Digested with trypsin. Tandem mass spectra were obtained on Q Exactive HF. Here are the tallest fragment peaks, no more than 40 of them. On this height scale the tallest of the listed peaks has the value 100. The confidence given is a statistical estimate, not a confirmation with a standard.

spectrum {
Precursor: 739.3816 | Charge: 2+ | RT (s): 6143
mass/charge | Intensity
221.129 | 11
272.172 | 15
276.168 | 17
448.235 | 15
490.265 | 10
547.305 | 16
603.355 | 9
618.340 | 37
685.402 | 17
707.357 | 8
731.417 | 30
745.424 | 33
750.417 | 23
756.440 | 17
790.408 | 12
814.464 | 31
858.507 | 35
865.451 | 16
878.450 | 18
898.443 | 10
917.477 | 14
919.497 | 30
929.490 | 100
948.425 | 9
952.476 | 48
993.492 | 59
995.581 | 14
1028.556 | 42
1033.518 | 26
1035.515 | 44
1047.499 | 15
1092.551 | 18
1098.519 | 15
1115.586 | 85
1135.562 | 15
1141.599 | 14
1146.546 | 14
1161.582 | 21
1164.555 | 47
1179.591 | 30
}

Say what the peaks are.
* 448.235 = y3
* 547.305 = y4
* 618.340 = y5
* 731.417 = y6
* 814.464 = y7-CH4SO
* 878.450 = y7
* 929.490 = y8-CH4SO
* 993.492 = y8
* 1028.556 = y9-CH4SO
* 1092.551 = y9
* 1115.586 = y10-CH4SO
* 1161.582 = y10-H2O
* 1179.591 = y10

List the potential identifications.
1) LGQSVDM(ox)IAVLC(cam)R - 0.99

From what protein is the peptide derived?
Eukaryotic translation initiation factor 3 subunit C (BN1205_013330, A0A0F7UU03, Toxoplasma gondii), residues 474 to 486; the same sequence is also encoded elsewhere (other genes: 1).

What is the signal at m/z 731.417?
Ion y6 is the peak at m/z 731.417: the last 6 residues (IAVLCR), charge 1+.

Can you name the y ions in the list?
y3, y4, y5, y6, y7, y8, y9 and y10.

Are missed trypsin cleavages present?
None.